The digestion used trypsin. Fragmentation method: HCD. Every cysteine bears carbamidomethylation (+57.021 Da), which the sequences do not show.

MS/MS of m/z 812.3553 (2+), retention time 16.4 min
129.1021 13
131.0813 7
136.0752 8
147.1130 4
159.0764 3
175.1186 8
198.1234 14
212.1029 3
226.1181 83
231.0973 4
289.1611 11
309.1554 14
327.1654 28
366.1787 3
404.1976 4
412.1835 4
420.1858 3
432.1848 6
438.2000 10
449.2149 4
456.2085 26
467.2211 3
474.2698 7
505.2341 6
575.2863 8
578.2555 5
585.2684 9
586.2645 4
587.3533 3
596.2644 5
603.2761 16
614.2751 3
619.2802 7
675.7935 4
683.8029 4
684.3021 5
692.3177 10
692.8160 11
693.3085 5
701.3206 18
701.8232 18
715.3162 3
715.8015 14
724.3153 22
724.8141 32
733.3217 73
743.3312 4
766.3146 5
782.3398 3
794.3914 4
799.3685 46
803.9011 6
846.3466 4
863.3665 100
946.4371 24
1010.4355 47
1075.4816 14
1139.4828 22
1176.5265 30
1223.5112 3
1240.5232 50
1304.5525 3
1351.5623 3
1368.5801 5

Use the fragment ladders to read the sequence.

The precursor, m/z 812.3553 with charge state 2+, has neutral mass 1622.696 Da.

In the y series, reading runs from the C-terminus and begins at water plus a proton (19.018):
y1 175.1186: +156.1008 = R
y2 289.1611: +114.0425 = N
y4 505.2341: +216.0730 = possibly D + T, or E + S (order not shown)
y5 619.2802: +114.0461 = N
y6 766.3146: +147.0344 = M(+15.99)
y7 863.3665: +97.0519 = P
y8 1010.4355: +147.0690 = F
y9 1139.4828: +129.0473 = E
y10 1240.5232: +101.0404 = T
y11 1368.5801: +128.0569 = Q
From the last y ion to the intact peptide (MH+): 255.12 = a gap of unknown composition

b series read N-terminus first; origin at a proton (1.007):
b2 159.0764: +158.0691 = possibly A + S, or G + T (order not shown)
b 614.2751: +455.1987 = a gap of unknown composition

Across the two ladders, b 159.0764 to the complement of y 1368.5801: 97.05 = P

That gives [158.0691 Da]PQTEFPM[Oxidation]N[216.0730 Da]NR; these steps do not settle the rest.

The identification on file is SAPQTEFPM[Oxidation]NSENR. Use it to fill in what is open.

SA weighs 158.069, for the gap of 158.0691.
SE weighs 216.075, for the gap of 216.0730.
Whole peptide: calculated 1622.699 Da, measured 1622.696.

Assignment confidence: 99%
Assignments: 863.3665 [y7], 226.1181 [int. PQ], 733.3217 [y12 2+], 1240.5232 [y10], 1010.4355 [y8], 799.3685 [y7-CH4SO], 724.8141 [y12-NH3 2+], 1176.5265 [y10-CH4SO], 327.1654 [int. PQT], 456.2085 [int. PQTE], 946.4371 [y8-CH4SO], 1139.4828 [y9], 724.3153 [y12-H2O 2+], 701.8232 [y12-CH4SO 2+ isotope], 701.3206 [y12-CH4SO 2+], 603.2761 [int. PQTEF], 309.1554 [int. PQT-H2O], 198.1234 [int. PQ-CO], 1075.4816 [y9-CH4SO], 289.1611 [y2], 175.1186 [y1], 619.2802 [y5], 131.0813 [a2], 505.2341 [y4], 432.1848 [y7 2+], 596.2644 [b6-H2O], 1368.5801 [y11], 766.3146 [y6], 675.7935 [y11-H2O 2+], 231.0973 [int. TE], 743.3312 [b7-H2O], 846.3466 [y7-NH3], 467.2211 [b5-H2O], 159.0764 [b2], 1351.5623 [y11-NH3], 366.1787 [b4-H2O], 614.2751 [b6]